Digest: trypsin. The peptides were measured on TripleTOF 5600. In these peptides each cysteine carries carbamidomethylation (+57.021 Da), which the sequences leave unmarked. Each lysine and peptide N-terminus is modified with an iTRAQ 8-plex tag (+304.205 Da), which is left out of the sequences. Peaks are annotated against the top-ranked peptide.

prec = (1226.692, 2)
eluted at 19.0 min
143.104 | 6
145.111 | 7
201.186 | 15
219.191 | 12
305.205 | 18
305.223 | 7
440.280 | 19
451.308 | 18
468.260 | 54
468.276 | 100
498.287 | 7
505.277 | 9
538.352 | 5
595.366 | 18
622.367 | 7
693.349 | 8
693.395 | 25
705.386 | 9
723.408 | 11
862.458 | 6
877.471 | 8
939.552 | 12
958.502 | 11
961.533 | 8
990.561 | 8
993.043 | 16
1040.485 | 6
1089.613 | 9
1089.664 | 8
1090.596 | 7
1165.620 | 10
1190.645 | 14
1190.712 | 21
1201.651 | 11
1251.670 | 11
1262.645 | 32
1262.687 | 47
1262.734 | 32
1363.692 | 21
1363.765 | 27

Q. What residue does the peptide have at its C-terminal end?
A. Lysine (K)

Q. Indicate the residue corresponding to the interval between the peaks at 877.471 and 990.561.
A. Delta = 113.090; match: leucine or isoleucine (L/I) (residue mass 113.084).

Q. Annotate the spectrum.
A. 538.35 (y2 +SK); 595.37 (y3 +G); 939.55 (y7); 1165.62 (y9 +PE); 1262.69 (y10 +P); 993.04 (y17++); 468.28 (b1 +Y); 693.40 (b3 +PQ); 877.47 (b5 +PS); 990.56 (b6 +L); 1089.61 (b7 +V); 440.28 (a1)

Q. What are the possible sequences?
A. YPQPSLVTPPESASVGSK
Match probability: 0.99

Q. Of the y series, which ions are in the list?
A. y2, y3, y7, y9, y10 and y17.